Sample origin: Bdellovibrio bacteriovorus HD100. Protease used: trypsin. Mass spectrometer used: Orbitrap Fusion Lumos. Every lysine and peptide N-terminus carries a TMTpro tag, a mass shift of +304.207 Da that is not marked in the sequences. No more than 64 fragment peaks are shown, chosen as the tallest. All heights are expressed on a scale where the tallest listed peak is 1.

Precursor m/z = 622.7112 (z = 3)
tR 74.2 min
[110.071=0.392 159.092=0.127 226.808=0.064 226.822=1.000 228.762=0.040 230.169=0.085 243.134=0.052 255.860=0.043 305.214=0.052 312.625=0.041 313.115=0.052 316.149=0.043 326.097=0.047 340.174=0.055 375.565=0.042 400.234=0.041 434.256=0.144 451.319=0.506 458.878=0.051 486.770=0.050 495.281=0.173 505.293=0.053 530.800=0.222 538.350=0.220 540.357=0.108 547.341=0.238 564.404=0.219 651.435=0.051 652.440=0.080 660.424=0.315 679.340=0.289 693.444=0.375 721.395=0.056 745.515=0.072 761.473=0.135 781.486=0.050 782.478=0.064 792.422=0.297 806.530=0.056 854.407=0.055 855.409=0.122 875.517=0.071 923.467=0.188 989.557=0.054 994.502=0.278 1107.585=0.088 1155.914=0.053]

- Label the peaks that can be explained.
  y1 +K (451.319); y2 +L (564.404); y3 +E (693.444); y4 +I (806.530); b1 +E (434.256); b2 +I (547.341); b3 +L (660.424); b4 +T (761.473); b5 +N (875.517); b6 +N (989.557); cleaved tag (305.214)

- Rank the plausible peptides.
  EILTNNAIELK
Reliability: 99%

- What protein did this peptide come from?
  Prepilin-type N-terminal cleavage/methylation domain-containing protein (Bd3878, Q6MGP6), residues 52 to 62.

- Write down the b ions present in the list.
  b1, b2, b3, b4, b5 and b6.

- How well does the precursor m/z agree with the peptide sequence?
  The computed m/z is 622.7112; the error is therefore -0.1 ppm.

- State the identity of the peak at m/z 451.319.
  Ion y1 is the peak at m/z 451.319: the last residue (K), charge 1+.